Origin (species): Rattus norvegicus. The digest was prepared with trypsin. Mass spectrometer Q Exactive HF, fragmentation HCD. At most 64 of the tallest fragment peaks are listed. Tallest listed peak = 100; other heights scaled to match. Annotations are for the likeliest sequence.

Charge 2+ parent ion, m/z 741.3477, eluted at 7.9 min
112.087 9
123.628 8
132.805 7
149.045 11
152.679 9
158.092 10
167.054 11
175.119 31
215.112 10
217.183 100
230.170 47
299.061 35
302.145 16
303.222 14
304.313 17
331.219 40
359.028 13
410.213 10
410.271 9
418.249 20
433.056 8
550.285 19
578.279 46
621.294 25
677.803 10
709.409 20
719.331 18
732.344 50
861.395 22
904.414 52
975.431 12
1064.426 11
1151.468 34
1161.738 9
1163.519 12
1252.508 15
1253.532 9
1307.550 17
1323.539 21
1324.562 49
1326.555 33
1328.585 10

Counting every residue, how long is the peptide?
12 residues.

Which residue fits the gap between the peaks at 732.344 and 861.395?
Taking the difference yields 129.051, in agreement with glutamate (E), residue mass 129.043.

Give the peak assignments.
112.087	imm R-NH3
158.092	y1-NH3
175.119	y1
215.112	y2-NH3
230.170	tag ion
302.145	y3-NH3
303.222	a1
331.219	b1
418.249	b2
550.285	a3
578.279	b3
621.294	y6
732.344	b5
861.395	b6
904.414	y9
975.431	b7
1064.426	y10
1151.468	y11
1163.519	b9
1307.550	b11

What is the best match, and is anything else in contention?
[+229.1629]-TSC[+57.0215]PGENTSSGR (99%)

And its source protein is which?
tRNA endonuclease ANKZF1 (Ankzf1, Q66H85), residues 46 to 57.

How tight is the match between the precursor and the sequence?
Against the calculated m/z of 741.3462, the error is +2.0 ppm.

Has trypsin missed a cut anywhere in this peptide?
The peptide contains none.